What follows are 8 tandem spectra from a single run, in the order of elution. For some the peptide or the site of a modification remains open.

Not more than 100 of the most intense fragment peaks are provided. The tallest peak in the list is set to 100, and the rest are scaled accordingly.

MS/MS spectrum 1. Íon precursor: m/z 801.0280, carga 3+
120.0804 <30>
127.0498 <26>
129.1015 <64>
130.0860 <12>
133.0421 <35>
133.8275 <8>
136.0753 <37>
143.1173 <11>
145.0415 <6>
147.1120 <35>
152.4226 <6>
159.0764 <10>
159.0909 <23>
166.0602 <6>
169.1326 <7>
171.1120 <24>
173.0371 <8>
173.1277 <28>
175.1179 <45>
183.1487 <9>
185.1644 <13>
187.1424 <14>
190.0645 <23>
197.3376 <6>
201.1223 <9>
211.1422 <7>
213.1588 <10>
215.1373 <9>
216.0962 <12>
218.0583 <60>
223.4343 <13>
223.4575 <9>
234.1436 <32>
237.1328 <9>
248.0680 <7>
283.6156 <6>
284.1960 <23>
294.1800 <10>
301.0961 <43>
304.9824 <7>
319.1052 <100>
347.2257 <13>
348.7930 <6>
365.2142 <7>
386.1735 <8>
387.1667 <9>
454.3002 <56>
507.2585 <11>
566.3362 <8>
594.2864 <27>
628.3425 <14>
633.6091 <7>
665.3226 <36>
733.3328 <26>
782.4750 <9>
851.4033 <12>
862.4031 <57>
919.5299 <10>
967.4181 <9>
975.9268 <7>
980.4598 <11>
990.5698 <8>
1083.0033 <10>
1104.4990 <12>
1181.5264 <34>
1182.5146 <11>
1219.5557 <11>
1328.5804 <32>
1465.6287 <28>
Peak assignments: {"120.0804": "immonium F", "129.1015": "y1-H2O", "130.0860": "y1-NH3", "133.0421": "a1", "147.1120": "y1", "159.0764": "int(GT)", "159.0909": "immonium W", "173.1277": "int(TV-CO)", "187.1424": "int(TL-CO)", "190.0645": "a2", "201.1223": "int(TV)", "215.1373": "int(TL)", "216.0962": "int(NT)", "218.0583": "b2", "234.1436": "y2", "237.1328": "int(VH)", "248.0680": "int(SC(cam))", "301.0961": "b3-H2O", "319.1052": "b3", "347.2257": "y3", "507.2585": "y4", "594.2864": "y5", "665.3226": "y6", "733.3328": "y12^2", "851.4033": "y7", "975.9268": "y17-NH3^2", "1083.0033": "y19-NH3^2", "1181.5264": "y10", "1328.5804": "y11", "1465.6287": "y12"}
Peptide: C(cam)GTLNTSTVHFSDQWASC(cam)LSK at M+2
Confidence: 99%
Intensity explained: 59%; Bonds covered: 12 of 20; Observed mass: 2400.062 Da (M+2 peak)

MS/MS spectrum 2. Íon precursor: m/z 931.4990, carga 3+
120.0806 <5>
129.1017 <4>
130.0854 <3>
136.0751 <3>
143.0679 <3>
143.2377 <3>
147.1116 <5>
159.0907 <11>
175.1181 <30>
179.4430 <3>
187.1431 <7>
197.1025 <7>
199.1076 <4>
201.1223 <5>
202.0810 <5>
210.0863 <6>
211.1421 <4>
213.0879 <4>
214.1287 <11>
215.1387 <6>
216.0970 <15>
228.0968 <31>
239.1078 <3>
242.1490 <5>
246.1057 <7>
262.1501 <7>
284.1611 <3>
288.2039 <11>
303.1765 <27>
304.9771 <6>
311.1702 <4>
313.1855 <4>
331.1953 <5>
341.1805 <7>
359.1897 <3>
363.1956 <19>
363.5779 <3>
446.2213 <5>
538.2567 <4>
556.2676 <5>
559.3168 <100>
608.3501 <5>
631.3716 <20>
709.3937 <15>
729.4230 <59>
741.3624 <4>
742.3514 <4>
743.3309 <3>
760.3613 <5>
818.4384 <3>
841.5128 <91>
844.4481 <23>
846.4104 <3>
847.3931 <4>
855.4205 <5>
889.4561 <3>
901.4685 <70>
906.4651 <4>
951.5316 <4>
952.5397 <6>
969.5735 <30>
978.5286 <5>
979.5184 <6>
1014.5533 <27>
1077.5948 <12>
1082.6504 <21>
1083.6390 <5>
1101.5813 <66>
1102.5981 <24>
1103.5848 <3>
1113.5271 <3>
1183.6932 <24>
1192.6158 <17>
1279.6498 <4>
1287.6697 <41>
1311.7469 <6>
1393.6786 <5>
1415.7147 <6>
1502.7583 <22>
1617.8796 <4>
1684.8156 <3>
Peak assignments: {"175.1181": "y1", "197.1025": "b2-NH3", "214.1287": "b2", "288.2039": "y2", "608.3501": "b6", "631.3716": "y5", "709.3937": "b7", "841.5128": "y7", "846.4104": "b17-H2O^2", "855.4205": "b17^2", "952.5397": "y8-NH3", "969.5735": "y8", "978.5286": "b10", "1077.5948": "b11", "1082.6504": "y9", "1183.6932": "y10", "1192.6158": "b12", "1279.6498": "b13", "1311.7469": "y11", "1393.6786": "b14"}
Peptide: GRPPSITPTAVDSNSQTLQPITLELR at M+1
Confidence: 99%
Intensity explained: 31%; Bonds covered: 16 of 25; Observed mass: 2791.475 Da (M+1 peak)

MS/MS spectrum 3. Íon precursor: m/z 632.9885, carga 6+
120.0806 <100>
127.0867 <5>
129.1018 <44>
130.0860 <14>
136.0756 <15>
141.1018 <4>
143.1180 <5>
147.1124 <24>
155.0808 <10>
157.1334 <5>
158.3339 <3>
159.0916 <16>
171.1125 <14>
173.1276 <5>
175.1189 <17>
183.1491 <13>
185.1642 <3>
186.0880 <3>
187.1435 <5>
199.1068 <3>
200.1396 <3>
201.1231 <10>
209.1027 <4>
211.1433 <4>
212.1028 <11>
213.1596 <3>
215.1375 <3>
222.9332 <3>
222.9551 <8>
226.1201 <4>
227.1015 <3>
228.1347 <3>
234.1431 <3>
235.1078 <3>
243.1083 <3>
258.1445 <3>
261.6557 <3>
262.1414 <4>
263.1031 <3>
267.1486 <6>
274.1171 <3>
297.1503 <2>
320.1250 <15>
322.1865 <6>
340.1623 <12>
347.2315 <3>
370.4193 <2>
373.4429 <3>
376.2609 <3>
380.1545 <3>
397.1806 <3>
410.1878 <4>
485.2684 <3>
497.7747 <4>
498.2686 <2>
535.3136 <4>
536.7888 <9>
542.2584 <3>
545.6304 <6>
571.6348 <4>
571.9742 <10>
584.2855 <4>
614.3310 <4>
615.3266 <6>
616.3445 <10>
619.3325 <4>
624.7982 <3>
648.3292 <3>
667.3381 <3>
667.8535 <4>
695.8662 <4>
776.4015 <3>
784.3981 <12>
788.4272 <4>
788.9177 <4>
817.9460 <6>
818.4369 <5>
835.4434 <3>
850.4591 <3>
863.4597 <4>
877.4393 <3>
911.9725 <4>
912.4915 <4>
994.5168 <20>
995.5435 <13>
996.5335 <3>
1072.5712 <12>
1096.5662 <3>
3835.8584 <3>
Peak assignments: {"120.0806": "immonium F", "129.1018": "y1-H2O", "130.0860": "y1-NH3", "147.1124": "y1", "212.1028": "int(GPG)", "228.1347": "int(GLG)", "234.1431": "y2", "243.1083": "int(GGQ)", "262.1414": "y7^3", "320.1250": "b3", "340.1623": "int(PGGQ)", "347.2315": "y3", "497.7747": "y9^2", "667.3381": "y13^2", "695.8662": "y14^2", "784.3981": "y7", "994.5168": "y9"}
Peptide: GDFFPPERPQQLPHGLGGIGMGLGPGGQPIDANHLSK at M+1
Confidence: 60%
Observed mass: 3791.887 Da (M+1 peak)

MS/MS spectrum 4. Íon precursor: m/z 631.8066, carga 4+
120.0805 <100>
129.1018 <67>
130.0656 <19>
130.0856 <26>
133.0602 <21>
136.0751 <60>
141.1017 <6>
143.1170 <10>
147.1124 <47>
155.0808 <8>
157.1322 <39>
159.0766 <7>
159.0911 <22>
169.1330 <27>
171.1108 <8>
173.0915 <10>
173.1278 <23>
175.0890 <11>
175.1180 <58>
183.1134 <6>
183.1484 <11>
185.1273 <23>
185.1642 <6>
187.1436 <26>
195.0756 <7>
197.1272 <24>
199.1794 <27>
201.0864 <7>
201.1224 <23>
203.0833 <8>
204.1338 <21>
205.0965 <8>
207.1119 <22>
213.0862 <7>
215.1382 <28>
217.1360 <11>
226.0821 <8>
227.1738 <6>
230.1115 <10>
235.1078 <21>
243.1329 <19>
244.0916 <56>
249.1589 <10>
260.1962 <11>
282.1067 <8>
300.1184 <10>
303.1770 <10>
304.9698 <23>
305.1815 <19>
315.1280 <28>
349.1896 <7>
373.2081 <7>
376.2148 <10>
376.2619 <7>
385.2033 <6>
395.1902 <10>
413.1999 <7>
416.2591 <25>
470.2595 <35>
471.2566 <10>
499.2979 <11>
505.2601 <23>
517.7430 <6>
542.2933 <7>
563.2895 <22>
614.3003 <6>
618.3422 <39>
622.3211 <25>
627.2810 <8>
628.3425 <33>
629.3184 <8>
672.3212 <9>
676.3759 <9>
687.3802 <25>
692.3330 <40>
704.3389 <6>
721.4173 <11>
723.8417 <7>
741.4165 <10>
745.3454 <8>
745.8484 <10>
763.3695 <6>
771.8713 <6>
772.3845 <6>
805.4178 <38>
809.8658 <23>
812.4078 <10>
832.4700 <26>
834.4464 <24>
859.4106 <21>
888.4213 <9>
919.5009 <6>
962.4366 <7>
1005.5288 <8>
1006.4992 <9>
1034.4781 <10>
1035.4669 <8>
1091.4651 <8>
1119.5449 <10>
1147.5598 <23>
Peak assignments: {"136.0751": "immonium Y", "175.1180": "y1", "249.1589": "a2", "303.1770": "y2", "416.2591": "y3", "499.2979": "y4-CH4SO", "563.2895": "y4", "692.3330": "y5", "704.3389": "b6-H2O", "741.4165": "y6-CH4SO", "745.3454": "b13^2", "745.8484": "b13^2 13C", "805.4178": "y6", "809.8658": "b14^2", "859.4106": "b7"}
Peptide: IYNHPPHPTMSVDEVLEM(ox)LQR at M+2
Confidence: 90%
Intensity explained: 20%; Bonds covered: 9 of 20; Observed mass: 2523.197 Da (M+2 peak)

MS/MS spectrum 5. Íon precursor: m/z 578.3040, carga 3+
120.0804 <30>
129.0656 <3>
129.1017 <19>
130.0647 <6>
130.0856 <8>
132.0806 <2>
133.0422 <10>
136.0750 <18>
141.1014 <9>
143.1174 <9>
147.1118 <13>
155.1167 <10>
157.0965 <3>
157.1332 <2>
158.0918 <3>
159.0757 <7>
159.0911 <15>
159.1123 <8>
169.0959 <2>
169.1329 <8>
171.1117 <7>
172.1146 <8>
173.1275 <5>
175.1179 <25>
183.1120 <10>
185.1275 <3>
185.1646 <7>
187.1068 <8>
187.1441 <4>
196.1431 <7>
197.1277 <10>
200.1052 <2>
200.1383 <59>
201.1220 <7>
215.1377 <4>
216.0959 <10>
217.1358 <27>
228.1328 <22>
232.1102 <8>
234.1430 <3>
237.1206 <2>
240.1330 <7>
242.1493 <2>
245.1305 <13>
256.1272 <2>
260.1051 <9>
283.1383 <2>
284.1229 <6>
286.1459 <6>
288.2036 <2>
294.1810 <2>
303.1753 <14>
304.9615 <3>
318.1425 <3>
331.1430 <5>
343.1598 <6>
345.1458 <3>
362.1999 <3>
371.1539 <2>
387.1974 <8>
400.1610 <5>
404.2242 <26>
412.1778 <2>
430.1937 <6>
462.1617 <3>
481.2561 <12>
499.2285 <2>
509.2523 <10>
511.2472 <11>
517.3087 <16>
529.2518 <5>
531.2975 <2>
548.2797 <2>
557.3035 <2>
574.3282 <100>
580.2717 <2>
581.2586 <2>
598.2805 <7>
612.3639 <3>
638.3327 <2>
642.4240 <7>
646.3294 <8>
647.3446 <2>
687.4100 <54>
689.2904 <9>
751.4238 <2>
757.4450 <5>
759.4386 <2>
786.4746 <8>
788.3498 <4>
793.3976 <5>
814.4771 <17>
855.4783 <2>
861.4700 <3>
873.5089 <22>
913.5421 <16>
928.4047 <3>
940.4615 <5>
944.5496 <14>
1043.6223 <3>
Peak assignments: {"129.0656": "int(GA)", "133.0422": "immonium C(cam)", "143.1174": "int(VA-CO)", "158.0918": "y1-NH3", "159.0757": "int(AS)", "159.1123": "int(SV-CO)", "169.0959": "int(SV-H2O)", "171.1117": "int(VA)", "175.1179": "y1", "187.1068": "int(SV)", "187.1441": "int(IT-CO)", "197.1277": "int(IT-H2O)", "200.1383": "a2", "215.1377": "int(IT)", "228.1328": "b2", "232.1102": "int(VC(cam)-CO)", "260.1051": "int(VC(cam))", "286.1459": "y3-NH3", "303.1753": "y3", "331.1430": "int(C(cam)VA)", "343.1598": "b3", "387.1974": "y4-NH3", "404.2242": "y4", "412.1778": "b4-H2O", "430.1937": "b4", "462.1617": "int(DSVC(cam))", "511.2472": "b5-H2O", "517.3087": "y5", "529.2518": "b5", "557.3035": "y6-NH3", "574.3282": "y6", "687.4100": "y7", "689.2904": "b6", "786.4746": "y8", "788.3498": "b7", "873.5089": "y9", "928.4047": "b9-H2O", "944.5496": "y10", "1043.6223": "y11"}
Peptide: NIDSVC(cam)VASVIGITGAR at M+1
Confidence: 99%
Intensity explained: 56%; Bonds covered: 14 of 16; Observed mass: 1731.890 Da (M+1 peak)

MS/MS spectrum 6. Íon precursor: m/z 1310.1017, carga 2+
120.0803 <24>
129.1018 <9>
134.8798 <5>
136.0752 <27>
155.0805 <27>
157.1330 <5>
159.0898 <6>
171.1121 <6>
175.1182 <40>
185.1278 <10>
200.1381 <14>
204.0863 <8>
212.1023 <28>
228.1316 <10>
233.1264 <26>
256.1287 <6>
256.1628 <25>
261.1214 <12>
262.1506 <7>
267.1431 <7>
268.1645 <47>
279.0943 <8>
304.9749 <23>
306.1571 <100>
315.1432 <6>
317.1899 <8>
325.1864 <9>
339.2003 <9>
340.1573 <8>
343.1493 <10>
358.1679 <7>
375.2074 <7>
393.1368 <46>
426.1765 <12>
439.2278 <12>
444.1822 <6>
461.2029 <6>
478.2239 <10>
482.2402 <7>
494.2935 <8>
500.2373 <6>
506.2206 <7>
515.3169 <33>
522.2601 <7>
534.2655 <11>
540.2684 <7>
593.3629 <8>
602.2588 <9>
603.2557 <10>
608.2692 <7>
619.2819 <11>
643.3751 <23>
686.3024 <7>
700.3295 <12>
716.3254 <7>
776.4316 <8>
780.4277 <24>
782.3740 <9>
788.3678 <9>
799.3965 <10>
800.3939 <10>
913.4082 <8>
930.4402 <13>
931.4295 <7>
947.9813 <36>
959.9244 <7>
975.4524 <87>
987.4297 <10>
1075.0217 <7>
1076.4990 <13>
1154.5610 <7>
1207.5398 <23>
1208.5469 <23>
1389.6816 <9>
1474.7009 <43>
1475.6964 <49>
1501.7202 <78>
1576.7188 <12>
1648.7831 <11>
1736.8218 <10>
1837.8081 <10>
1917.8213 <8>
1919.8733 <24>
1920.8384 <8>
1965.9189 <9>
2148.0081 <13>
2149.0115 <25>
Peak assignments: {"120.0803": "immonium F", "129.1018": "y1-H2O", "136.0752": "immonium Y", "159.0898": "immonium W", "256.1287": "int(PTG)", "279.0943": "b2", "393.1368": "b3", "478.2239": "a4", "506.2206": "b4", "515.3169": "y5", "643.3751": "y7", "780.4277": "y8", "1154.5610": "y11", "1501.7202": "y14", "1648.7831": "y15", "1965.9189": "y18"}
Peptide: YDNLFETSFPYSMGWHGAPTGLK at M+1
Confidence: 90%
Intensity explained: 23%; Bonds covered: 10 of 22; Observed mass: 2618.189 Da (M+1 peak)

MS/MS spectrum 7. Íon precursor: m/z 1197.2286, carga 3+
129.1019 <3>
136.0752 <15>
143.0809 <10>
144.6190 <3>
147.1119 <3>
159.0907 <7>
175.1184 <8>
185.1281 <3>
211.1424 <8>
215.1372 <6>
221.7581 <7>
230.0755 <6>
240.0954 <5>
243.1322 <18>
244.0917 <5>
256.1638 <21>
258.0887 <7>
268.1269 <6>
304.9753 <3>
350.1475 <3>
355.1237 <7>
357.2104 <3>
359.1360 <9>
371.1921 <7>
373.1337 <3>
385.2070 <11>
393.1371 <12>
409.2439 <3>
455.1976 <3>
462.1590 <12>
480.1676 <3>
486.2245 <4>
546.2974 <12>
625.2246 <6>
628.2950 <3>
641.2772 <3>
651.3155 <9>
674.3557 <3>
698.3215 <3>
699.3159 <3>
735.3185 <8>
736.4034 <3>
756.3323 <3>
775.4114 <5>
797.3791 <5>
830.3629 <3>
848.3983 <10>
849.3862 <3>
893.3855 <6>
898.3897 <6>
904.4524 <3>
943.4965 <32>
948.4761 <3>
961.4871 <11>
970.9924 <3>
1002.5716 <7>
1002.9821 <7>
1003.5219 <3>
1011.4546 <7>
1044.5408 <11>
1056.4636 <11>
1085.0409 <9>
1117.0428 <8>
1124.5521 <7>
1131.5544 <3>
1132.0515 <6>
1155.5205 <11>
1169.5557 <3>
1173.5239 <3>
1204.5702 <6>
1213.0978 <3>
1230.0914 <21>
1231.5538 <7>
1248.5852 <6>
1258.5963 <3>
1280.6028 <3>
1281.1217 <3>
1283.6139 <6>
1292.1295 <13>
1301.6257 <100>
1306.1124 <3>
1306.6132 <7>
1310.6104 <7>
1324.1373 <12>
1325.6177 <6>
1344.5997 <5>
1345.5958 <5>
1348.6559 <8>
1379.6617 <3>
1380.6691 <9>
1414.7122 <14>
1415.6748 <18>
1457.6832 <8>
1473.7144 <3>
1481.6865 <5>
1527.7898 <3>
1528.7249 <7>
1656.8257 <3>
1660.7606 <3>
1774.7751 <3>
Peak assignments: {"129.1019": "y1-H2O", "136.0752": "immonium Y", "143.0809": "b2", "147.1119": "y1", "159.0907": "immonium W", "256.1638": "b3", "355.1237": "int(EQD-H2O)", "357.2104": "a4", "359.1360": "int(PC(cam)T)", "371.1921": "int(LEQ)", "373.1337": "int(EQD)", "385.2070": "b4", "409.2439": "y3", "546.2974": "y4", "628.2950": "b6", "651.3155": "y11^2", "674.3557": "y5", "698.3215": "int(PATQHY)", "775.4114": "y6", "830.3629": "b8", "893.3855": "b15-H2O^2", "943.4965": "y8", "1044.5408": "y9", "1131.5544": "y19^2", "1132.0515": "y19^2 13C", "1204.5702": "y10", "1213.0978": "y20^2", "1283.6139": "y11-H2O", "1301.6257": "y11", "1306.1124": "y21^2", "1306.6132": "y21^2 13C", "1379.6617": "y22^2", "1414.7122": "y12", "1457.6832": "b25^2", "1527.7898": "y13", "1656.8257": "y14"}
Peptide: AALEQDMAFWYGPHWQEIIPC(cam)TPATQHYVK at M+2
Confidence: 98%
Intensity explained: 46%; Bonds covered: 20 of 29; Observed mass: 3588.664 Da (M+2 peak)

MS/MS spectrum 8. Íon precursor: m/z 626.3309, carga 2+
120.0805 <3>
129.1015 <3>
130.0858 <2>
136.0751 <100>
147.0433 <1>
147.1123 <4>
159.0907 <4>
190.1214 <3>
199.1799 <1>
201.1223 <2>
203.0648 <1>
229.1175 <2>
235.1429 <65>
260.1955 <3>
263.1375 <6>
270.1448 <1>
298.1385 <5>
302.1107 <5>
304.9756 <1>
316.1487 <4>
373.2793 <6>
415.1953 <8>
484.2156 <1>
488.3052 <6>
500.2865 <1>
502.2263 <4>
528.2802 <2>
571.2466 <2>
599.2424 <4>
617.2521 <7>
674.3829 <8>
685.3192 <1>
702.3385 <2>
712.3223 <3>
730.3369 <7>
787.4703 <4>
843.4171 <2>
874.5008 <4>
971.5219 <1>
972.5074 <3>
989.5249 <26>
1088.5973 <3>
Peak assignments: {"129.1015": "y1-H2O", "130.0858": "y1-NH3", "136.0751": "immonium Y", "147.1123": "y1", "159.0907": "immonium W", "201.1223": "int(SI)", "203.0648": "int(N(deam)S)", "229.1175": "int(DL)", "235.1429": "a2", "260.1955": "y2", "263.1375": "b2", "298.1385": "int(N(deam)SI-H2O)", "302.1107": "int(WD)", "316.1487": "int(N(deam)SI)", "373.2793": "y3", "415.1953": "int(IWD)", "488.3052": "y4", "502.2263": "int(N(deam)SIW)", "528.2802": "int(IWDL)", "674.3829": "y5", "787.4703": "y6", "874.5008": "y7", "971.5219": "y8-H2O", "972.5074": "y8-NH3", "989.5249": "y8", "1088.5973": "y9"}
Peptide: YVN(deam)SIWDLLK
Confidence: 99%
Intensity explained: 87%; Bonds covered: 9 of 9; Observed mass: 1250.647 Da

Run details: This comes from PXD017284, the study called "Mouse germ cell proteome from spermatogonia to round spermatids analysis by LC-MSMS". The sample under study is from Mus musculus. The sample: material: male germ cells; fraction: fraction 4. Enzyme: trypsin. Spectra were recorded on Q Exactive HF using HCD fragmentation.